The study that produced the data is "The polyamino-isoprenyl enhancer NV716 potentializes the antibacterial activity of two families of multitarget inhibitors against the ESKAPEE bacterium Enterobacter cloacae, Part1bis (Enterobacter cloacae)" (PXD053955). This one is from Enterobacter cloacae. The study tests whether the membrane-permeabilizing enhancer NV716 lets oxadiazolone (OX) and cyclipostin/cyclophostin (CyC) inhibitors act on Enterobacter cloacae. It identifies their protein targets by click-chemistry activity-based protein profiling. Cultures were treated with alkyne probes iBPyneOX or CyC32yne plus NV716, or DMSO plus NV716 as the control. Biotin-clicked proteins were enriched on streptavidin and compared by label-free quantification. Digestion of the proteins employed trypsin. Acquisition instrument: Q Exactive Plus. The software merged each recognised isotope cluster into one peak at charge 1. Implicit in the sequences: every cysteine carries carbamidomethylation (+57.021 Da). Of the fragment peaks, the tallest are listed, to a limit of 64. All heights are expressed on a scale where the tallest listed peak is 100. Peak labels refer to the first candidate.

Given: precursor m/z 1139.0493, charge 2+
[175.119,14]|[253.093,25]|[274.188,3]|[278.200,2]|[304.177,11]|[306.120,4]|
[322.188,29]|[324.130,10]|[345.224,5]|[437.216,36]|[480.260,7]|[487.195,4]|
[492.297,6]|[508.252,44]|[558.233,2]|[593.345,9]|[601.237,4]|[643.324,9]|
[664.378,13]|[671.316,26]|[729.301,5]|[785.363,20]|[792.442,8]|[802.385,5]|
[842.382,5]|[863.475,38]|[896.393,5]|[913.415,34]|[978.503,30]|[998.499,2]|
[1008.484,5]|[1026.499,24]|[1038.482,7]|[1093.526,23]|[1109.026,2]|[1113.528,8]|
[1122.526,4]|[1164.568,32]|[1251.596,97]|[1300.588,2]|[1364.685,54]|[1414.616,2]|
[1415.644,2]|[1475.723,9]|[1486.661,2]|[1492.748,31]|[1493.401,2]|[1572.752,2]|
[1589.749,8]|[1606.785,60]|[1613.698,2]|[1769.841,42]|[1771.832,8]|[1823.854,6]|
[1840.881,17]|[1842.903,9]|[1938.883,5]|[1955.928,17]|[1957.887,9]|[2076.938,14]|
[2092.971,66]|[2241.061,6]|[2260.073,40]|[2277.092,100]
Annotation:
ion	m/z
y1	175.119
y2	274.188
y3	345.224
y4	492.297
y5	593.345
y6	664.378
y7	792.442
y8	863.475
y9	978.503
y10	1093.526
y11	1164.568
y12	1251.596
y13	1364.685
y14	1492.748
y15	1606.785
y16	1769.841
y17	1840.881
y18	1955.928
y19	2092.971
b3	322.188
b4	437.216
b5	508.252
b6	671.316
b7	785.363
b8	913.415
b9	1026.499
b10	1113.528
b13	1414.616
y14-NH3	1475.723
y15-NH3	1589.749
y17-NH3	1823.854
y18-NH3	1938.883
y19-NH3 2+	1038.482
b3-H2O	304.177
b8-NH3	896.393
b9-H2O	1008.484
a5	480.260
a6	643.324
p	2277.092
internal HD	253.093
internal HDA	324.130
internal HDAY	487.195
Top candidate: AIHDAYNQLSADDAQATFAVR
P(correct): 99%
Alternative assignments: n/a
Modifications: none; Theoretical neutral mass: 2276.0822 Da; Precursor mass error: +0.8 ppm; Share of listed intensity explained: 88%; Cleavages seen: 19 of 20; Neutral mass: 2276.084 Da